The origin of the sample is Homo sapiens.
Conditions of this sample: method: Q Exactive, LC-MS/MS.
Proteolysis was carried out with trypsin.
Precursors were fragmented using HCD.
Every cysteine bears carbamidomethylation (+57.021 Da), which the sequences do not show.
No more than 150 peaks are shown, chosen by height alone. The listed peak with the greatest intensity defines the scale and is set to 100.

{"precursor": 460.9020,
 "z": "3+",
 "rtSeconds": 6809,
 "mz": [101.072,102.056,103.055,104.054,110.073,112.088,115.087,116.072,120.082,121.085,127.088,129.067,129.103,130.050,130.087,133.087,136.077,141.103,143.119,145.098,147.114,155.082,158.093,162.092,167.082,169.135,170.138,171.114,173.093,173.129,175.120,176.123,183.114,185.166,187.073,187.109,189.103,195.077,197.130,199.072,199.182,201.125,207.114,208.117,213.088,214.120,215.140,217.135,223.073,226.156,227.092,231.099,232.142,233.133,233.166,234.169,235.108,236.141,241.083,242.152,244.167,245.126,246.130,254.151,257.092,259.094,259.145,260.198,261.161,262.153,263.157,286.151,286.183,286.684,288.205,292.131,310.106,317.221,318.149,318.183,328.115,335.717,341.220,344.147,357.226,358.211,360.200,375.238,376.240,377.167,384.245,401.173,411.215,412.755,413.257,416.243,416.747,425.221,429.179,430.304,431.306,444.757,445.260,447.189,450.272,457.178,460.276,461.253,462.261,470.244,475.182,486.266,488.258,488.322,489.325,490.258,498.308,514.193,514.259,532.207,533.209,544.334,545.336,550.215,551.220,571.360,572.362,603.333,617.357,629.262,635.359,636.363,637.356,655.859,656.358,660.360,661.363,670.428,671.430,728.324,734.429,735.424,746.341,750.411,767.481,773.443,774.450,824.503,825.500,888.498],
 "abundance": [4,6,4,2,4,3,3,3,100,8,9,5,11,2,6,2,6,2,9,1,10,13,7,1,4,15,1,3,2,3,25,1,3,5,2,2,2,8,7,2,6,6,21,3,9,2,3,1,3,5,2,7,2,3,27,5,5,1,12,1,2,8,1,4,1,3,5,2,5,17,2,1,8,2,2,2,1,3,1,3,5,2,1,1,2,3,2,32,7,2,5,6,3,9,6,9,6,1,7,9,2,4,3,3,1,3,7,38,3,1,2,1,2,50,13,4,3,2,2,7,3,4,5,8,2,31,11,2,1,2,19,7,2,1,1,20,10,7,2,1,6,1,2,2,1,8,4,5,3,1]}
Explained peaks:
102.056 → a1
104.054 → Imm-M
112.088 → Imm-R-17
120.082 → Imm-F
121.085 → Imm-F 13C
127.088 → int. GP-28
155.082 → int. GP
158.093 → y1-17
169.135 → int. PV-28
170.138 → int. PV-28 13C
173.129 → int. IS-28
175.120 → y1
176.123 → y1 13C
183.114 → int. IS-18
197.130 → int. PV
201.125 → int. IS
207.114 → int. SF-28
208.117 → int. SF-28 13C
231.099 → a2
235.108 → int. SF
241.083 → b2-18
245.126 → y2-17
246.130 → y2-17 13C
254.151 → int. GPV
259.094 → b2
262.153 → y2
263.157 → y2 13C
286.183 → y5-64^2+
286.684 → y5-64^2+ 13C
292.131 → int. SFG
318.183 → y5^2+
328.115 → b3-18
357.226 → y3-18
358.211 → y3-17
360.200 → int. VM[Oxidation]I
375.238 → y3
376.240 → y3 13C
384.245 → y7-64^2+
412.755 → y8-64^2+
413.257 → y8-64^2+ 13C
416.243 → y7^2+
416.747 → y7^2+ 13C
444.757 → y8^2+
445.260 → y8^2+ 13C
475.182 → b4-18
488.322 → y4
489.325 → y4 13C
532.207 → b5-18
533.209 → b5-18 13C
550.215 → b5
551.220 → b5 13C
571.360 → y5-64
572.362 → y5-64 13C
629.262 → b6-18
635.359 → y5
636.363 → y5 13C
670.428 → y6-64
671.430 → y6-64 13C
728.324 → b7-18
734.429 → y6
746.341 → b7
767.481 → y7-64
824.503 → y8-64
825.500 → y8-64 13C
888.498 → y8
Candidates, best first:
- EESFGPVM[Oxidation]IISR, probability 0.99
Elemental formula: C60H97N15O20S
Theoretical neutral mass: 1379.6755 Da
Mass error: +6.3 ppm
Explained intensity: 62%
Bond coverage: 9 of 11
From protein: Cytosolic 10-formyltetrahydrofolate dehydrogenase (ALDH1L1, O75891)
Location: 803-814
Measured neutral mass: 1379.684 Da